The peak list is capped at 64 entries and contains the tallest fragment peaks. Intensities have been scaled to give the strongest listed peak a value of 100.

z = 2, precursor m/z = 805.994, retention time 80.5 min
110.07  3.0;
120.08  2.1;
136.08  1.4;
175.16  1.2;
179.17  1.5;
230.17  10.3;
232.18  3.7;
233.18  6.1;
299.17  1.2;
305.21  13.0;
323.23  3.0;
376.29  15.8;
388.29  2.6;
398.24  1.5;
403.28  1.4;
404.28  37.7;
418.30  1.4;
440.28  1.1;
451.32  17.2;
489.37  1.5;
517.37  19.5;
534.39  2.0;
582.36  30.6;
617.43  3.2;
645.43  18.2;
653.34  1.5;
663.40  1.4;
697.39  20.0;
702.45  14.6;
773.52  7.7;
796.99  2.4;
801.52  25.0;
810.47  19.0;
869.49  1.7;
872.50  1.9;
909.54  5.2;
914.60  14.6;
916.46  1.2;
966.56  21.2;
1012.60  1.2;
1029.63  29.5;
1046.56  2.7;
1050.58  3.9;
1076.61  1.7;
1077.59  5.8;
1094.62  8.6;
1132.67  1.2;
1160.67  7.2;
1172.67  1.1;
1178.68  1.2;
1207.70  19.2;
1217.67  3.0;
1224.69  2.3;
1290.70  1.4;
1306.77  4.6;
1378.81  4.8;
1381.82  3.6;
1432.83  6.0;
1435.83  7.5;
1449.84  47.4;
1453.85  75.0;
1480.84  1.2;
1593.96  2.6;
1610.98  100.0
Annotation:
m/z 451.32: y1 +K[TMTpro]
m/z 582.36: y2 +M
m/z 697.39: y3 +D
m/z 810.47: y4 +I
m/z 909.54: y5 +V
m/z 966.56: y6 +G
m/z 1094.62: y7 +Q
m/z 1207.70: y8 +L
m/z 404.28: b1 +[TMTpro]-V
m/z 517.37: b2 +L
m/z 645.43: b3 +Q
m/z 702.45: b4 +G
m/z 801.52: b5 +V
m/z 914.60: b6 +I
m/z 1029.63: b7 +D
m/z 1160.67: b8 +M
m/z 1076.61: y7-H2O
m/z 1077.59: y7-NH3
m/z 1012.60: b7-NH3
m/z 376.29: a1
m/z 489.37: a2
m/z 617.43: a3
m/z 773.52: a5
m/z 1132.67: a8
m/z 796.99: prec-H2O++
m/z 1610.98: prec
m/z 299.17: int LQG
m/z 398.24: int LQGV
m/z 305.21: intact tag
Putative peptide: [TMTpro]-VLQGVIDMK[TMTpro]
Est. probability: 99%
Alternative assignments: n/a
Mods: a TMTpro tag on the N-terminus and a TMTpro tag on K9; Formula: C60[13C]14H129N13[15N]4O19S; Calculated monoisotopic mass: 1609.9722 Da; Explained intensity: 68%; Bond coverage: 8 of 8; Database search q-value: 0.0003; Measured neutral mass: 1609.973 Da

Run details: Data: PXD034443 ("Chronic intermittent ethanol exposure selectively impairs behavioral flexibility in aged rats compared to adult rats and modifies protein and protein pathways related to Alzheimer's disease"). Sampled organism(s): Rattus norvegicus. The protein sample was treated with trypsin for digestion. The peptides were measured on Q Exactive HF.